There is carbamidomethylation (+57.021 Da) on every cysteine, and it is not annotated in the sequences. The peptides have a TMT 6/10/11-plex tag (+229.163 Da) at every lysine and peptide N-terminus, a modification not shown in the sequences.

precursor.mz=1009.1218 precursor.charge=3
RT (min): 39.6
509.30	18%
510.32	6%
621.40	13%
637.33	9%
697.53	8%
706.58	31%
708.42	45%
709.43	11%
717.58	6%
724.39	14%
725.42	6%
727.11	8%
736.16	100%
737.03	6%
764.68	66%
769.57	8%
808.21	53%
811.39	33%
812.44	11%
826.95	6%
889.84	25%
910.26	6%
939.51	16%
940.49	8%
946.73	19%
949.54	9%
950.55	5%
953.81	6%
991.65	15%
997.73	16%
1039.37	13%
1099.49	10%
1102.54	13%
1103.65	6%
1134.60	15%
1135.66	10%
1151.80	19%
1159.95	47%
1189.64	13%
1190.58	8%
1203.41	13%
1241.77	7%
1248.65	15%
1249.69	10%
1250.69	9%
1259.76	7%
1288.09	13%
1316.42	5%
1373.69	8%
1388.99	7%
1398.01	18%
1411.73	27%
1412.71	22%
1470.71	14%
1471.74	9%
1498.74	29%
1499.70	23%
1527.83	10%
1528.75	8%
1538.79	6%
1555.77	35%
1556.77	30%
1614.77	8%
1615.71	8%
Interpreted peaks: y5 = 509.30, y5 isotope = 510.32, b3 = 621.40, y6 = 637.33, b11++ = 706.58, b4 = 708.42, b4 isotope = 709.43, y7 = 724.39, y7 isotope = 725.42, y14-H2O++ = 727.11, y14++ = 736.16, y15++ = 764.68, b13-H2O++ = 769.57, y16++ = 808.21, y8 = 811.39, y8 isotope = 812.44, b14++ = 826.95, y17++ = 889.84, y9 = 939.51, y9 isotope = 940.49, y18++ = 946.73, b7 = 949.54, b7 isotope = 950.55, y20++ = 1039.37, y10 = 1102.54, y10 isotope = 1103.65, b9 = 1134.60, b9 isotope = 1135.66, b20++ = 1151.80, y23++ = 1159.95, y11 = 1189.64, y11 isotope = 1190.58, y24++ = 1203.41, b10 = 1248.65, b10 isotope = 1249.69, b24++ = 1316.42, y13 = 1373.69, b25++ = 1398.01, b11 = 1411.73, b11 isotope = 1412.71, y14 = 1470.71, y14 isotope = 1471.74, b12 = 1498.74, b12 isotope = 1499.70, y15 = 1527.83, y15 isotope = 1528.75, b13-NH3 = 1538.79, b13 = 1555.77, b13 isotope = 1556.77, y16 = 1614.77, y16 isotope = 1615.71
Sequence: NYNSPGSGQNYSGPPSSYQSSQGGYGR
Reliability: 99%
Formula: C125[13C]4H186N37[15N]O47 | Calculated monoisotopic mass: 3024.3437 Da | Matched intensity: 89% | Protein match: Interleukin enhancer-binding factor 3 (ILF3, Q12906) | Residues: 857-883 | Taxon: Homo sapiens | Cleavage: one end was not made by the enzyme | Order not fixed by the main ion series: N1-N3, P5-S7, G8-Q9, P15-S16, G26-R27

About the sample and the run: organism=Homo sapiens. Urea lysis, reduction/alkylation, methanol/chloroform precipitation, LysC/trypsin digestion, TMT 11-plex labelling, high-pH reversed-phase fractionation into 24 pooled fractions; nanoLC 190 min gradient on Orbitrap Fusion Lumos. Recorded for this sample: run type: fraction series; strain: Jurkat; material: cells; health: T-cell acute lymphoblastic leukemia cell line; time: 4 hours; tmt channels: vehicle (DMSO) x3, ALV1 1 µM, ALV2 1 µM; fraction: 16. Enzyme: trypsin. The mass spectrometer used was Orbitrap Fusion Lumos, with CID as the fragmentation method. MS2 resolution: low (0.5 m/z tolerance).